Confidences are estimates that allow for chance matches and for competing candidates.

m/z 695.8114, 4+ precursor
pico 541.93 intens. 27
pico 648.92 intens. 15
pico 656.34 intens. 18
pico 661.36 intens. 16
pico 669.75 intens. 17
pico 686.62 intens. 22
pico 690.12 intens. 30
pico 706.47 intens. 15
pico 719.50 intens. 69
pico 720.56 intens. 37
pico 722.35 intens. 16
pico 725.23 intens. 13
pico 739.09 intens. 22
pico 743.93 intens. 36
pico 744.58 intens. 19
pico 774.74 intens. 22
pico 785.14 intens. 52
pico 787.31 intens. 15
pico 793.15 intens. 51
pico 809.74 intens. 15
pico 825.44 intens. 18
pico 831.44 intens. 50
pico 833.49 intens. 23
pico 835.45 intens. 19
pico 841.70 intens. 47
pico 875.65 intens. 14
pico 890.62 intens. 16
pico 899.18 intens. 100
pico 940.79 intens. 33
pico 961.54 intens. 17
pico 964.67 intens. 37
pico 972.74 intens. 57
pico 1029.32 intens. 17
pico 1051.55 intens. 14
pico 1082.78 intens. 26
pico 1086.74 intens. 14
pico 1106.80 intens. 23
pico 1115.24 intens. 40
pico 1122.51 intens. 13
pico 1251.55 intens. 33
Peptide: TGM(ox)DFGDIMDLEQNDKRDELHER
ID confidence: 70%
Lower-ranked matches: TGMDFGDIM(ox)DLEQNDKRDELHER, probability 30%
Neutral mass: 2779.216 Da
Interpreted peaks, assuming the first:
541.93 y8++
719.50 y17+++
722.35 b7-H2O
785.14 y12++
835.45 b8-H2O
841.70 y13++
899.18 y14++
964.67 y15++
1082.78 y8

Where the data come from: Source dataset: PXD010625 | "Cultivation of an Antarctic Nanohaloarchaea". Conditions of this sample: run type: fraction series; organism: Candidatus Nanohaloarchaeum antarcticus with Halorubrum lacusprofundi (enrichment co-culture); material: cells (whole cell protein extract); extract: SDS-PAGE gel slice, in-gel trypsin digest; fraction: gel slice 95-175 kDa. Proteolysis was carried out with trypsin. Instrument of acquisition: Orbitrap Fusion Lumos. Expect fragment mass errors of up to 0.5 m/z.